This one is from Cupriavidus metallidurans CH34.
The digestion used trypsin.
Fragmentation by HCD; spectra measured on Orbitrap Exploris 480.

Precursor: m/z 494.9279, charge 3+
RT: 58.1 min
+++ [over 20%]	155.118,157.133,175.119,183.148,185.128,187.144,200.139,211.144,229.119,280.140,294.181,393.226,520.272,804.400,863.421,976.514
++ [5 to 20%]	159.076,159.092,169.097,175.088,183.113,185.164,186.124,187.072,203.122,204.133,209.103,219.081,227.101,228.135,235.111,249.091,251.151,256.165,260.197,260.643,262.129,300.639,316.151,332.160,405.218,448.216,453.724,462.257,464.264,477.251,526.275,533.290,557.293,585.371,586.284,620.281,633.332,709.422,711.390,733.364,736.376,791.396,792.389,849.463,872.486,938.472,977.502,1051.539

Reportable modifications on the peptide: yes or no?
None.

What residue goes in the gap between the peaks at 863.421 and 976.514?
The difference is 113.093, which corresponds to leucine or isoleucine (L/I), residue mass 113.084.

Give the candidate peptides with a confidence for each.
NIAAHLASANPEFK
Posterior probability: 0.99

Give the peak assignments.
200.139 is a2; 228.135 is b2; 256.165 is IAA internal; 260.643 is y4++; 280.140 is AAH internal; 294.181 is y2; 393.226 is IAAH internal; 405.218 is y3-H2O; 520.272 is y4; 557.293 is y10++; 792.389 is y7; 849.463 is b9; 863.421 is y8; 976.514 is y9

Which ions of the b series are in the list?
b2 and b9.